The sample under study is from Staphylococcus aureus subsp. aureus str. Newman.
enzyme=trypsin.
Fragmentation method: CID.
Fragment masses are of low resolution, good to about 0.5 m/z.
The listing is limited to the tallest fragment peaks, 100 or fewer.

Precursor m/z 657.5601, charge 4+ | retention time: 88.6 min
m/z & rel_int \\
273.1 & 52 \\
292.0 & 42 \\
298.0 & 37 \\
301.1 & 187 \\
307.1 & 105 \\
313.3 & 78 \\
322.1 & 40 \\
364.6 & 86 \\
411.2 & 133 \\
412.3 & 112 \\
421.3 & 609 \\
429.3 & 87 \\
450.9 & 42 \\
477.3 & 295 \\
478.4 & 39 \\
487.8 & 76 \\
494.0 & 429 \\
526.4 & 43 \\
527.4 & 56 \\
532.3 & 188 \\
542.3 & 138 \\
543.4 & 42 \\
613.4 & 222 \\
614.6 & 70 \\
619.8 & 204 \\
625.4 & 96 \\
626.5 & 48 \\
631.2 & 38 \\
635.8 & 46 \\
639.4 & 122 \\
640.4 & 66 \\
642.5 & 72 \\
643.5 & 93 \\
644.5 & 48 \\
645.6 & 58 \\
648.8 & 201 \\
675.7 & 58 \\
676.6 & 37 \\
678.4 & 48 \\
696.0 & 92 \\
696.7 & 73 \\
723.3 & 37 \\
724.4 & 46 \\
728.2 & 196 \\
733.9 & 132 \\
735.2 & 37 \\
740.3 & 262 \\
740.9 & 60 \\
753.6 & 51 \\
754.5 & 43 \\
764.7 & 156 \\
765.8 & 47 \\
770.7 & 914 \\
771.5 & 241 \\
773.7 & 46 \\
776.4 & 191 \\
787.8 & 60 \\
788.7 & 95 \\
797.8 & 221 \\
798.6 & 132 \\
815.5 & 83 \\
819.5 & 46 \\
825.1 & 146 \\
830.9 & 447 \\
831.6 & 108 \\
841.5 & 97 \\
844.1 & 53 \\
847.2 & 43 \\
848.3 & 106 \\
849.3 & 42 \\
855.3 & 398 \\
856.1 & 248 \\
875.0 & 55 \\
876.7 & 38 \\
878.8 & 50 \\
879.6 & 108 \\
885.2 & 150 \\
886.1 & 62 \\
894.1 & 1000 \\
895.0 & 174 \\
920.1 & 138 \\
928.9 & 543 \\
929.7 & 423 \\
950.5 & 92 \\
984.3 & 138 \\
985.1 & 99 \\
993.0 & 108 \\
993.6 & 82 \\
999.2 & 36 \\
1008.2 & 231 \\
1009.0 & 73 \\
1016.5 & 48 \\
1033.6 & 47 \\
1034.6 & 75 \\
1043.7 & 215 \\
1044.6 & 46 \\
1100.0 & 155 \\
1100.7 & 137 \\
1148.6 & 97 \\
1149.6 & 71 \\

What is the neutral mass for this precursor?
2626.211 Da, calculated as (m/z − 1.00728) × 4.

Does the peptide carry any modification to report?
Yes. Modification(s): a heavy SILAC label on R11, a heavy SILAC label on K17 and a heavy SILAC label on R20.

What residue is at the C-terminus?
Arginine [R].

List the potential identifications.
HYQLTQFDDER(+10.01)MPDLDK(+8.01)YER(+10.01) (high, 99%)

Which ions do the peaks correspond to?
a(2) at 273.1; b(2) at 301.1; b(3)-H2O at 411.2; y(6)++ at 421.3; b(3) at 429.3; y(3) at 477.3; y(3) isotope at 478.4; y(11)+++ at 494.0; b(4) at 542.3; b(4) isotope at 543.4; y(4) at 613.4; b(5)-H2O at 625.4; b(5)-H2O isotope at 626.5; b(10)++ at 639.4; b(5) at 643.5; b(5) isotope at 644.5; y(11)++ at 740.3; y(12)++ at 797.8; y(19)+++ at 830.9; y(6) at 841.5; y(13)++ at 855.3; b(14)++ at 894.1; y(14)-H2O++ at 920.1; y(14)++ at 928.9; b(15)++ at 950.5; y(15)++ at 993.0; b(16)++ at 1008.2; b(8)-NH3 at 1016.5; b(8) at 1033.6; y(16)++ at 1043.7; y(17)++ at 1100.0; b(9) or b(18)-H2O++ at 1148.6

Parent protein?
N-acetylmuramoyl-L-alanine amidase domain protein (NWMN_2543, A0A0H3KJ61), residues 465 to 484.

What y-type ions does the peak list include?
y3, y4, y6, y11, y12, y13, y14, y15, y16, y17 and y19.